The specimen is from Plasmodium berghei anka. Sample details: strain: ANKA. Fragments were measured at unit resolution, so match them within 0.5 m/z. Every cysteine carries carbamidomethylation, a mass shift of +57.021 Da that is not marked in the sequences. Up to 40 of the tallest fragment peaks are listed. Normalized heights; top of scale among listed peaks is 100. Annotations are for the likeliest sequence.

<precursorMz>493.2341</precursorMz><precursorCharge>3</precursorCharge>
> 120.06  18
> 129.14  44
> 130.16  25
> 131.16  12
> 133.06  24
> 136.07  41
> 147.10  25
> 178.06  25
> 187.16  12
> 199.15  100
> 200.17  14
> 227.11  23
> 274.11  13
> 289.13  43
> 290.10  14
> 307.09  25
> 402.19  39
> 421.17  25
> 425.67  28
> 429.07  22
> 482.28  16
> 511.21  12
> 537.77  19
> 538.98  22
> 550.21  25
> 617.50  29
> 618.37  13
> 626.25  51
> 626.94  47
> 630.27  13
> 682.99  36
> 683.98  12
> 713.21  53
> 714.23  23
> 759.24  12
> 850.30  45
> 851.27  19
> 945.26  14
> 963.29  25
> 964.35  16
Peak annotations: y1-H2O = 129.14, imm(Y) = 136.07, y1 = 147.10, a2 = 199.15, b2 = 227.11, y2-H2O = 289.13, y2 = 307.09, y3 = 421.17, y6++ = 425.67, y7++ = 482.28, y4 = 550.21, y9++ = 626.25, y10++ = 682.99, y5 = 713.21, y5 iso1 = 714.23, y6 = 850.30, y6 iso1 = 851.27, y7 = 963.29, y7 iso1 = 964.35
Proposed sequence: LLCQLHYENCK (very strong, 99%)
Mods: only the fixed ones | Elemental formula: C63H100N18O19S2 | Monoisotopic mass: 1476.6854 Da | Error: -3.3 ppm | Observed mass: 1476.680 Da | Order not shown by the fragments: C3-Q4